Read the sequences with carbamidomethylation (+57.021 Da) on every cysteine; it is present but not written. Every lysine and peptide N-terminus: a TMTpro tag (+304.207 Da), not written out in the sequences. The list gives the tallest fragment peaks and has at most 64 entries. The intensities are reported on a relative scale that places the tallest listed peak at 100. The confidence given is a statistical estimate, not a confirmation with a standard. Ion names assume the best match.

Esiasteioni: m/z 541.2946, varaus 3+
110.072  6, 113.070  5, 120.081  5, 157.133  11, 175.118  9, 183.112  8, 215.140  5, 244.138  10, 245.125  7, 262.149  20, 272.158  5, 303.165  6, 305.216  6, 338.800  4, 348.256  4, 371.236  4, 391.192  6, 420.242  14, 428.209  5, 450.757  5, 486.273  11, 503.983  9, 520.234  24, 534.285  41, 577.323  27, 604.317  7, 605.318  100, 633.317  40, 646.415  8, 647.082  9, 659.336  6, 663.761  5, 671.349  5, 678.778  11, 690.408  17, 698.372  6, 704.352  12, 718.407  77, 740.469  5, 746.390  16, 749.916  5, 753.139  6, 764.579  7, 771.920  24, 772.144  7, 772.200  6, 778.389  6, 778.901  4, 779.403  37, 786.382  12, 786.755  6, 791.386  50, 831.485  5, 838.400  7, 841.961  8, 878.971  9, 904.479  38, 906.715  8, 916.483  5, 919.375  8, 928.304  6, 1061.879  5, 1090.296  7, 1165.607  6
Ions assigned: y1 = 175.118, y2-H2O = 244.138, y2-NH3 = 245.125, y2 = 262.149, internal LSA = 272.158, cleaved tag = 305.216, y3 = 391.192, b1 = 420.242, y4 = 520.234, b2 = 534.285, a3 = 577.323, b3 = 605.318, y5 = 633.317, a4 = 690.408, y6 = 704.352, b4 = 718.407, y7 = 791.386, b5 = 831.485, y8 = 904.479
Top candidate: DNALLSAIEESR
Reliability: 99%
Mods: only the fixed ones | Chemical formula: C62[13C]7H117N17[15N]2O25 | Monoisotopic mass: 1620.8644 Da | Matched intensity: 59% | Bond coverage: 11 of 11 | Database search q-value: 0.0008 | Organism: Homo sapiens

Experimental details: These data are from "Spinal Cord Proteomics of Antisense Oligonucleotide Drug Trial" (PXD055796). The material is from Homo sapiens. Experimental condition: run type: fraction series; material: spinal cord tissue; extract: high-pH reversed-phase peptide fraction; fraction: 55. Proteins were digested with trypsin. MS instrument: Orbitrap Astral | fragmentation: HCD.